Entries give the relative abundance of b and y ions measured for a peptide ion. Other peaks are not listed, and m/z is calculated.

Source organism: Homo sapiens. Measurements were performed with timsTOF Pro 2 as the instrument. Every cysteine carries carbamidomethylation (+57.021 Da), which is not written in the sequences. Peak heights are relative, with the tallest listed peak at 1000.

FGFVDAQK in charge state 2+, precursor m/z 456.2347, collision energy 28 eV
205.097 : 195 b2+
275.171 : 313 y2+
346.208 : 419 y3+
352.166 : 40 b3+
461.235 : 489 y4+
560.304 : 839 y5+
566.261 : 146 b5+
637.298 : 91 b6+
707.372 : 645 y6+
764.394 : 1000 y7+

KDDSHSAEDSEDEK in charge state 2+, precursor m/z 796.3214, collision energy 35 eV
276.155 : 868 y2+
359.156 : 1000 b3+
446.188 : 189 b4+
520.225 : 226 y4+
583.247 : 849 b5+
607.257 : 698 y5+
670.279 : 189 b6+
741.316 : 490 b7+
851.326 : 528 y7+
922.364 : 717 y8+
985.386 : 189 b9+
1009.396 : 604 y9+
1146.455 : 189 y10+

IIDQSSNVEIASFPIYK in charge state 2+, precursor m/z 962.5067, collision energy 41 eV
227.175 : 179 b2+
310.176 : 197 y2+
342.202 : 547 b3+
423.260 : 120 y3+
470.261 : 376 b4+
520.313 : 1000 y4+
557.293 : 103 b5+
667.381 : 85 y5+
754.413 : 530 y6+
825.451 : 487 y7+
857.436 : 239 b8+
938.535 : 85 y8+
986.479 : 94 b9+
1067.577 : 239 y9+
1166.646 : 85 y10+
1257.632 : 85 b12+